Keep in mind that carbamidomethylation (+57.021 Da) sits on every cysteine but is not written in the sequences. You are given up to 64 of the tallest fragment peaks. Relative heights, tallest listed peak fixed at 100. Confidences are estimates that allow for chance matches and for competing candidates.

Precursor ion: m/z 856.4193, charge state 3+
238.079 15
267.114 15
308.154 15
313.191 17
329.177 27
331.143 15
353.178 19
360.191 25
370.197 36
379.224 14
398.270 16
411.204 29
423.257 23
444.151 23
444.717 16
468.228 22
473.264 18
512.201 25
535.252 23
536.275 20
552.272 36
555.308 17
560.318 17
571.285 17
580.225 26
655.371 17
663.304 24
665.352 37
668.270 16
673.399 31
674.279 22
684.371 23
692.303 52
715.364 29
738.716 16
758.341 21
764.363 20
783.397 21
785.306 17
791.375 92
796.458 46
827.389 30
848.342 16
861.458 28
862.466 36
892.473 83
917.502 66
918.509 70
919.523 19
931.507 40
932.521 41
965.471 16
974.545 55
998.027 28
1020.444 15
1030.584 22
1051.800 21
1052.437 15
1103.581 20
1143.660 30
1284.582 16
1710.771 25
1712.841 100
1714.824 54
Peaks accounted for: y3 (423.257), b7(2+) (444.717), y4 (560.318), y5 (673.399), b5 (692.303), y11(2+) (715.364), b6 (791.375), y7 (861.458), y8 (974.545), y9 (1103.581)
Leading candidate: YDHYLVPYSYYELGMLHYLK, 99%
Theoretical neutral mass: 2566.2243 Da
Precursor error: +4.6 ppm
Intensity explained: 20%
Protein match: Tetratricopeptide repeat domain 39D (Ttc39d, Q0VF76)
Residues: 544-563
Species: Mus musculus
Observed mass: 2566.236 Da
Order not fixed by the main ion series: Y1-L5, Y8-S9, G14-M15, Y18-K20

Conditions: Organism(s): Mus musculus. Experimental condition: material: sperm from caudal epididymis; time: 8 weeks old; multiplexed genotypes: Tmem232 knockout and wild type. Digestion of the proteins employed trypsin. Instrument of acquisition: timsTOF Pro. The peak lists were processed by MaxQuant, which moves fragments of known charge to their 1+ m/z.